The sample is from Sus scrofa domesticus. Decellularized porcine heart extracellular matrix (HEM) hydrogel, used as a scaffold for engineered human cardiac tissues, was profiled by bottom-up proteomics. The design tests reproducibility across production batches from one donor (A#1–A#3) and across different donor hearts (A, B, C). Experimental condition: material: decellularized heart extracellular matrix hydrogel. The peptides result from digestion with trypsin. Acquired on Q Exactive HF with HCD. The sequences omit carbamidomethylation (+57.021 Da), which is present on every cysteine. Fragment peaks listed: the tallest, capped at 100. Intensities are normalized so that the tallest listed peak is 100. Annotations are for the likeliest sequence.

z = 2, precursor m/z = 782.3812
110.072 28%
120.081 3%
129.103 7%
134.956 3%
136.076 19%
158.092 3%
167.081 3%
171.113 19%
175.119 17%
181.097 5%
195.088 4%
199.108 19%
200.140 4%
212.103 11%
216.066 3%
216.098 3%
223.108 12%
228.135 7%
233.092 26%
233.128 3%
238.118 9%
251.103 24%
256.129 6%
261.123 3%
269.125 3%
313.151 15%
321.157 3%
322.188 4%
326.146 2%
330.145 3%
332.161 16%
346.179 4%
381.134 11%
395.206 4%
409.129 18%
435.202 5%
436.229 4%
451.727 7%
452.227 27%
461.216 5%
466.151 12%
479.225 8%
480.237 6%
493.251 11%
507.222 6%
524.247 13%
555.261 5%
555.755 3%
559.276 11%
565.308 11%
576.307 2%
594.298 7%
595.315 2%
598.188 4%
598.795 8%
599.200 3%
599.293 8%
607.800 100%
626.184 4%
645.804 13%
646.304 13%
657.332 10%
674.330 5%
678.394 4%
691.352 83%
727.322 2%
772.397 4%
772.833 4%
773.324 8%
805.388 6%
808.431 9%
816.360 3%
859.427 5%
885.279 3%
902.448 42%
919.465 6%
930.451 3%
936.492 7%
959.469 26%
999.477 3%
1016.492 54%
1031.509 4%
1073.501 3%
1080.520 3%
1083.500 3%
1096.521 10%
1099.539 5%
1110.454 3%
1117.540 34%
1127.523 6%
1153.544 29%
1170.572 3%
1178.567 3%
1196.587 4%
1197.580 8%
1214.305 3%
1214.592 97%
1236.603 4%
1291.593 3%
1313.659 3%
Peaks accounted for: 120.081 = F immonium; 136.076 = Y immonium; 158.092 = y1-NH3; 171.113 = int(PT-CO); 175.119 = y1; 181.097 = int(PT-H2O); 199.108 = int(PT); 212.103 = int(PN); 216.098 = int(TGG); 223.108 = a2; 233.092 = b2-H2O; 238.118 = int(PTG-H2O); 251.103 = b2; 256.129 = int(PTG); 269.125 = int(GPN); 313.151 = int(NPT); 322.188 = y2; 326.146 = int(GGPN); 332.161 = b3-H2O; 436.229 = y3; 451.727 = y8++; 480.237 = y9++; 493.251 = y4; 524.247 = int(PTGGPN); 559.276 = y11++; 594.298 = y5; 598.795 = y12-H2O++; 599.293 = y12-H2O++ isotope; 607.800 = y12++; 657.332 = y13++; 674.330 = y6-NH3; 691.352 = y6; 805.388 = y7; 902.448 = y8; 959.469 = y9; 1016.492 = y10; 1117.540 = y11; 1196.587 = y12-H2O; 1214.592 = y12; 1313.659 = y13
Match: YSVPTGGPNPTGNFR, 0.99
Mods: none
Chemical formula: C69H102N20O22
Theoretical neutral mass: 1562.7478 Da
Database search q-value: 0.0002
Observed mass: 1562.748 Da